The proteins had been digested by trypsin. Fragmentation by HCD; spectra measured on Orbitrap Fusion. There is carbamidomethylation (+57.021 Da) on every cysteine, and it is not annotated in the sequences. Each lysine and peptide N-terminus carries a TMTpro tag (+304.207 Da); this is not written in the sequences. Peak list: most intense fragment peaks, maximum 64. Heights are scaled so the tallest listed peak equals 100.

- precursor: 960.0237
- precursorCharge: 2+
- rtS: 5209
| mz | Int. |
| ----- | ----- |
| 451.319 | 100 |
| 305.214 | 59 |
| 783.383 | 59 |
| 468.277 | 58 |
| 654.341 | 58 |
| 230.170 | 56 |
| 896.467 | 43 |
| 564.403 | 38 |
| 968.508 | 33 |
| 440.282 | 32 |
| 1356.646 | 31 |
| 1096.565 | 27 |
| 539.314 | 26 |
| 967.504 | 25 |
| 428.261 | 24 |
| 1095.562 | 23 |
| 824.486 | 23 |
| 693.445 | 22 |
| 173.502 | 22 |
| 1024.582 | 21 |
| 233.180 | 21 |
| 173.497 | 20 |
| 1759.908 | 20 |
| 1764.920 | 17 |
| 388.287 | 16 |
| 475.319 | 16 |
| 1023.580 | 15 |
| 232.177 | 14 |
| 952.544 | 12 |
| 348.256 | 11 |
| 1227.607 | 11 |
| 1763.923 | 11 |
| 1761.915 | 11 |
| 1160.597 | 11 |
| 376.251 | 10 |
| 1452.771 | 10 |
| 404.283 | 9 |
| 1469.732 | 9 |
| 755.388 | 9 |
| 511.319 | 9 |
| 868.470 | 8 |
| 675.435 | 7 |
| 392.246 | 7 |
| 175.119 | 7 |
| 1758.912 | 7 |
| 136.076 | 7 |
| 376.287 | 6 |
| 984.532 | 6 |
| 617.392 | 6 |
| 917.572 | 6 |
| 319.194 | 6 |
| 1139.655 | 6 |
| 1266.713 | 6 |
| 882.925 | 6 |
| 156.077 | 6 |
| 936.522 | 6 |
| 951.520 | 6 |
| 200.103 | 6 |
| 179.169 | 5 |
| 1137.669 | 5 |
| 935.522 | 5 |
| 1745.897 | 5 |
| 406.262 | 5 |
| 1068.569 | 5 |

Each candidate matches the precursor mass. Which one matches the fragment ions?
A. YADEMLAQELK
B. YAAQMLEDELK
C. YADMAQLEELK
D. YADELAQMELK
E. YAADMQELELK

D (YADELAQMELK).

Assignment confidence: firm
Annotation:
451.319	y1+
305.214	cleaved tag
783.383	b4+
468.277	b1+
654.341	b3+
896.467	b5+
564.403	y2+
440.282	a1+
1096.565	b7+ iso1
539.314	b2+
967.504	b6+
1095.562	b7+
824.486	y4+
693.445	y3+
1023.580	y6+
952.544	y5+
755.388	a4+
511.319	a2+
868.470	a5+
675.435	y3-H2O+
136.076	immonium Y
936.522	y5-NH3+ iso1
200.103	internal AQ
935.522	y5-NH3+